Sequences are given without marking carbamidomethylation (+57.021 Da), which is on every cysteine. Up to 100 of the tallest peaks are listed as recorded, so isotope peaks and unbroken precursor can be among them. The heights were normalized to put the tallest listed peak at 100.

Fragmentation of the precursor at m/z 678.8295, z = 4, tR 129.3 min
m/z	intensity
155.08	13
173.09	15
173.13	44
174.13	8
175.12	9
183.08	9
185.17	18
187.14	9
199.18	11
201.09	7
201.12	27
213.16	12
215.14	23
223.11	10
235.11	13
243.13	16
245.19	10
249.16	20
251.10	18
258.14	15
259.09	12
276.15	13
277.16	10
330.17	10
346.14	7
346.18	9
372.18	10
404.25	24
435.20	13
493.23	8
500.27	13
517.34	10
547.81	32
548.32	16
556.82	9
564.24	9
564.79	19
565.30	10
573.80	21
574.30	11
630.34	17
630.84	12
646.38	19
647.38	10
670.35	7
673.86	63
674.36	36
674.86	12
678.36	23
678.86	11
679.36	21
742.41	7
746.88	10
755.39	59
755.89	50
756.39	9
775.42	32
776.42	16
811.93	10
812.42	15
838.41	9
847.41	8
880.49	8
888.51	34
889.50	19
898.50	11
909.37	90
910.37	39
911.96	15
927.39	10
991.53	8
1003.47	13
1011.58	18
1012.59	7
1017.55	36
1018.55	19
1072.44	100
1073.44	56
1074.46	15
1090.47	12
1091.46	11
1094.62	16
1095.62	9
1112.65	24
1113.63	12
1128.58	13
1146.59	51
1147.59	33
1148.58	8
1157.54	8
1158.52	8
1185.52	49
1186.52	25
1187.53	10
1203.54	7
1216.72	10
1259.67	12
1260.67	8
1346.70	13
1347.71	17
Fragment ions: y2 276.15, y3 404.25, y4 517.34, y5 646.38, y6 775.42, y7 888.51, y8 1017.55, y9 1146.59, y9^2 573.80, y10 1259.67, y10^2 630.34, y11 1346.70, y11^2 673.86, y12^2 755.39, y13^2 811.93, b2 201.09, b7 927.39, b9 1203.54, y2-H2O 258.14, y8-H2O^2 500.27, y9-H2O 1128.58, y9-H2O^2 564.79, y12-NH3^2 746.88, b2-H2O 183.08, b3-H2O 346.14, b7-H2O 909.37, b7-NH3 910.37, b8-H2O 1072.44, b9-H2O 1185.52, a2 173.09, int. SI-CO 173.13, int. SI 201.12, int. IE-CO 215.14, int. YS-CO 223.11, int. AY 235.11, int. IE 243.13, int. YL-CO 249.16, int. YS 251.10, int. EE 259.09, int. YL 277.16, int. SIE 330.17, int. IEE 372.18, int. RYD 435.20, int. YSIE 493.23, int. ERYD 564.24, int. SI-CO iso1 174.13, y9-H2O^2 iso1 565.30, y9^2 iso1 574.30, y10^2 iso1 630.84, y5 iso1 647.38, y11^2 iso1 674.36, y11^2 iso2 674.86, y12^2 iso1 755.89, y12^2 iso2 756.39, y6 iso1 776.42, y8 iso1 1018.55, b8-H2O iso1 1073.44, y9 iso1 1147.59, b9-H2O iso1 1186.52, b9-H2O iso2 1187.53, y10 iso1 1260.67, y11 iso1 1347.71
Top hit: EAYERYDYLYSIEELEEIKEK, 99%
Modified residues: none
Chemical formula: C123H182N26O43
Monoisotopic mass: 2711.2854 Da
Precursor mass error: +1.3 ppm
Intensity explained: 74%
Protein match: DUF72 domain-containing protein (aq_1408, O67407)
Organism: Aquifex aeolicus
Order taken from the database: E1-A2, Y3-D7, E20-K21

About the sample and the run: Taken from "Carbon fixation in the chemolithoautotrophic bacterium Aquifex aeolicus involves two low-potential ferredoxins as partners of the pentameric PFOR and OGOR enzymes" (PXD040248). Material from Aquifex aeolicus was analysed. Cells lysed, total soluble and membrane proteins solubilised in 5% SDS, trypsin digested on S-Trap micro columns; nano-LC C18 (EASY-spray) on Q Exactive Plus, top-10 data-dependent acquisition, Proteome Discoverer/Sequest search. The sample: strain: VF5; material: cells; medium: SME mineral medium with H2/CO2 and thiosulfate; time: late exponential phase; extract: soluble fraction. Digestion was done with trypsin. Fragmentation by HCD.